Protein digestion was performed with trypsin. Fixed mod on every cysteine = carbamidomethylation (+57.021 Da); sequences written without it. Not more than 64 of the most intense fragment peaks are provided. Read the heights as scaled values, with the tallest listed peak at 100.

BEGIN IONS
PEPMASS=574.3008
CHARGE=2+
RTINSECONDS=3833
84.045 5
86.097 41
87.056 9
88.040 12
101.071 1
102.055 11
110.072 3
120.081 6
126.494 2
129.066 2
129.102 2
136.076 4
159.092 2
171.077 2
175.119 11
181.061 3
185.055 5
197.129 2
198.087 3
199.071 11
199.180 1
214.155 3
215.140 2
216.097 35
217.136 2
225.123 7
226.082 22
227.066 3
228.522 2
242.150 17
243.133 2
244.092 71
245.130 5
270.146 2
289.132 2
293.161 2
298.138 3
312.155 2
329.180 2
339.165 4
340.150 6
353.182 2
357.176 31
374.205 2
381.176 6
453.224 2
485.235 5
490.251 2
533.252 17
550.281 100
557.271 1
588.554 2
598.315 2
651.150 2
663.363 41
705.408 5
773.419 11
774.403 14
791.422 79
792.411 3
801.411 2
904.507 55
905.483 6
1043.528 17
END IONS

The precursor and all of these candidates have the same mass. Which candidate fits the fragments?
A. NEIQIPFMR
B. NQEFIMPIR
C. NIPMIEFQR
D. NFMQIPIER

Option A, NEIQIPFMR.

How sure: 0.99
Identified fragments: immonium E-18 = 84.045, immonium L/I = 86.097, a1 = 87.056, immonium Q = 101.071, immonium E = 102.055, immonium F = 120.081, y1 = 175.119, internal IQ-28 = 214.155, internal EI-28 = 215.140, a2 = 216.097, internal EI-18 = 225.123, b2-18 = 226.082, b2-17 = 227.066, internal IQ = 242.150, internal EI = 243.133, b2 = 244.092, internal PF = 245.130, y2-17 = 289.132, a3 = 329.180, b3-18 = 339.165, b3-17 = 340.150, b3 = 357.176, y3 = 453.224, b4 = 485.235, y4-17 = 533.252, y4 = 550.281, b5 = 598.315, y5 = 663.363, y6-17 = 774.403, y6 = 791.422, y7 = 904.507